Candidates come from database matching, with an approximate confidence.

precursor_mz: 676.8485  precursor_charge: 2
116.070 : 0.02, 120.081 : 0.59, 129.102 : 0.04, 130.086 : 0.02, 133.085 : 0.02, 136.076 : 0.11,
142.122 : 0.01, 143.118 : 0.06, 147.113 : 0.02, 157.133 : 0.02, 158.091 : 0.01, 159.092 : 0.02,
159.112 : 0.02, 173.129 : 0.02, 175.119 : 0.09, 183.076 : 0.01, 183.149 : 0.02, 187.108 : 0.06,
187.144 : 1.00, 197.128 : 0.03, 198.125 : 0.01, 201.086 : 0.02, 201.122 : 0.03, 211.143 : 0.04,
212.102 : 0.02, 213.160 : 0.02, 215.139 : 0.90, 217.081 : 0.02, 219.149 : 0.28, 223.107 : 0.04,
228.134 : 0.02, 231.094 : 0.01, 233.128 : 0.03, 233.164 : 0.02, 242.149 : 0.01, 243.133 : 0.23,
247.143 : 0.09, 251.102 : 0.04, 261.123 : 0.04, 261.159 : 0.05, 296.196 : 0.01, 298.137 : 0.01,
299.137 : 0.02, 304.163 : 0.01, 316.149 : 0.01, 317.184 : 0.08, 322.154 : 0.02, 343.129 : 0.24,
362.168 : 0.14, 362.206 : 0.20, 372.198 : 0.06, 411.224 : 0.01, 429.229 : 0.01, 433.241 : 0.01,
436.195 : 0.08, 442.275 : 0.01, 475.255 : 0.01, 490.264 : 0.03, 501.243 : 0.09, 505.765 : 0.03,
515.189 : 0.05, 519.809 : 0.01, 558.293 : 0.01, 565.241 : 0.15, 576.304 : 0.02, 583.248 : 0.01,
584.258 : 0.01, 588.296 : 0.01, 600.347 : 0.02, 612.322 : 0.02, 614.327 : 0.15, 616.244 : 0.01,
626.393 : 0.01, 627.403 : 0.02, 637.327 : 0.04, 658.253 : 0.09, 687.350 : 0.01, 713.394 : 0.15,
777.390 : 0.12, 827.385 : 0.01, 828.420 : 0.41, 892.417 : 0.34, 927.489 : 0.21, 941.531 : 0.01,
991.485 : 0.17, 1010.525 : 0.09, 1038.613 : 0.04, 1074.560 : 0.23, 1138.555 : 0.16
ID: TLFVDVLENM[Oxidation]R
Certainty: secure, 99%
Also possible: none in contention
Molecular formula: C59H97N15O19S
Theoretical neutral mass: 1351.6806 Da
Precursor mass error: +1.4 ppm
Share of listed intensity explained: 78%
Precursor neutral mass: 1351.682 Da
Identified fragments:
ion	m/z
a2	187.144
b2	215.139
immonium F	120.081
y7-CH4SO	828.420
y7	892.417
internal FV-CO	219.149
internal LE	243.133
y9-CH4SO	1074.560
y8-CH4SO	927.489
b3	362.206
y8	991.485
y9	1138.555
y6-CH4SO	713.394
y5-CH4SO	614.327
y4	565.241
internal FVD	362.168
y6	777.390
y1	175.119
internal FV	247.143
y4-CH4SO	501.243
y3	436.195
y3-CH4SO	372.198
internal LF	261.159
b2-H2O	197.128
internal LF-CO	233.164
b5	576.304
internal VL	213.160
y2	322.154
internal LFVD	475.255
y1-NH3	158.091
b5-H2O	558.293

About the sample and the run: This one is from Homo sapiens. Recorded for this sample: material: urine; clinical group: healthy; extract: protein fraction (ultrafiltration retentate, digested); fraction: fraction 3-5; method: LC-MS/MS, Q Exactive. Fragmentation = HCD.